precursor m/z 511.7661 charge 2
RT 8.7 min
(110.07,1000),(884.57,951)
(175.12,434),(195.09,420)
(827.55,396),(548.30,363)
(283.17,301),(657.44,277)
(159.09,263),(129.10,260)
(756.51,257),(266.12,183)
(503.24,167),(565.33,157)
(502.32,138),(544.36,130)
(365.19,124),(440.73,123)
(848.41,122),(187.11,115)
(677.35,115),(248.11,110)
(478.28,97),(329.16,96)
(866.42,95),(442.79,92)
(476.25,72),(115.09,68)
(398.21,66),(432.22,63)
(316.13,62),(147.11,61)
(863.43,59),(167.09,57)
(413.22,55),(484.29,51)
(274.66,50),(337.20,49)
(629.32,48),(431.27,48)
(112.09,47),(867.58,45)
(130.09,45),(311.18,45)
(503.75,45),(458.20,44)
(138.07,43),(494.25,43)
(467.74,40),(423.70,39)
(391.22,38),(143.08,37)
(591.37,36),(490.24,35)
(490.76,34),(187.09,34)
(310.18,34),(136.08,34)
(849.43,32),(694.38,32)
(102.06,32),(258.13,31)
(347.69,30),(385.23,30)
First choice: AAWEPHRR
Probability correct: 99%
Chemical formula: C45H67N17O11; Monoisotopic mass: 1021.5206 Da; Matched intensity: 43%; Bonds covered: 5 of 7; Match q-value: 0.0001; From protein: Hydrolase of the alpha/beta superfamily (Amuc_0482, B2UNV0); Organism: Akkermansia muciniphila; Precursor neutral mass: 1021.518 Da
Fragment annotation: 175.12 -> y1, 565.33 -> y4, 283.17 -> y4^2, 694.38 -> y5, 347.69 -> y5^2, 440.73 -> y6^2, 476.25 -> y7^2, 143.08 -> b2, 329.16 -> b3, 458.20 -> b4, 848.41 -> b7, 548.30 -> y4-NH3, 274.66 -> y4-NH3^2, 677.35 -> y5-NH3, 863.43 -> y6-NH3, 432.22 -> y6-NH3^2, 467.74 -> y7-NH3^2, 115.09 -> a2, 258.13 -> internal-AW, 316.13 -> internal-WE, 391.22 -> internal-PHR, 102.06 -> E immonium, 110.07 -> H immonium, 112.09 -> R-NH3 immonium, 159.09 -> W immonium
Likely interfering peptide: HGAVLLQKR/2 at m/z 511.32, with 195.09 -> b2, 266.12 -> b3, 365.19 -> b4, 431.27 -> y3, 478.28 -> b5, 544.36 -> y4, 657.44 -> y5, 756.51 -> y6, 827.55 -> y7, 884.57 -> y8

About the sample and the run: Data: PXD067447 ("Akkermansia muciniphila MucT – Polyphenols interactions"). The biological source of the sample is Akkermansia muciniphila ATCC BAA-835. Recorded for this sample: strain: MucT (ATCC BAA-835); material: cells; medium: basal medium; treatment: vehicle control; time: 21 h. Proteolytic enzyme: trypsin. Measured on Orbitrap Exploris 480 (HCD).